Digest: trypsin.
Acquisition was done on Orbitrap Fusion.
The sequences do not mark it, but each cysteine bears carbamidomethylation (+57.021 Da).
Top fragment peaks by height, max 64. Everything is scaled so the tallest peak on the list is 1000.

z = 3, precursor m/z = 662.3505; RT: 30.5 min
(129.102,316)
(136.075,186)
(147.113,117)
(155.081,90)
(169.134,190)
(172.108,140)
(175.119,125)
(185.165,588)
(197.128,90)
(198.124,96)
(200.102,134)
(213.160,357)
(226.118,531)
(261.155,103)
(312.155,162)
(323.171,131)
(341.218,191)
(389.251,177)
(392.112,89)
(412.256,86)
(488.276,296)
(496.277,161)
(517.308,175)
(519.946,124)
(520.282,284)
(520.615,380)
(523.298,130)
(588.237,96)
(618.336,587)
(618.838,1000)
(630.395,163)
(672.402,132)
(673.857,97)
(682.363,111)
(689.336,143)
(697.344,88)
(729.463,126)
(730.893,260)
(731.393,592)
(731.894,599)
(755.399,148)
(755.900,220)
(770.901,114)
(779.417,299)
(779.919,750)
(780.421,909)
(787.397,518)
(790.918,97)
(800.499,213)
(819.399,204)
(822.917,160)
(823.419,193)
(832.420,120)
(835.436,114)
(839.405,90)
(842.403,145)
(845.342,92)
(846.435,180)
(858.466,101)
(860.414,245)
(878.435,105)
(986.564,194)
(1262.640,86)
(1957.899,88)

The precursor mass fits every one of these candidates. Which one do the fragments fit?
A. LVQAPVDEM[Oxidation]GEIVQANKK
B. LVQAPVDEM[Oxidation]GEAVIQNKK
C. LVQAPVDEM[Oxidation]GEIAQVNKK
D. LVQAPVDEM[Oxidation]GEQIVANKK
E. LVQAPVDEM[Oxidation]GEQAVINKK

Answer: B
Tally of matched b and y ions: 11 for A, 14 for B, 11 for C, 11 for D and 11 for E.

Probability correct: 0.99
Peak annotations: 129.102 is y1-H2O; 147.113 is y1; 185.165 is a2; 213.160 is b2; 312.155 is int PVD; 341.218 is b3; 389.251 is y3; 392.112 is int DEM[Oxidation]; 412.256 is b4; 517.308 is y4; 588.237 is int PVDEM[Oxidation]; 630.395 is y5; 689.336 is y12++; 729.463 is y6; 755.399 is y14-CH4SO++; 755.900 is y14-CH4SO++ 13C; 787.397 is y14++; 790.918 is y15-CH4SO++; 800.499 is y7; 822.917 is y15++; 823.419 is y15++ 13C; 878.435 is y16-NH3++; 986.564 is y9; 1262.640 is y11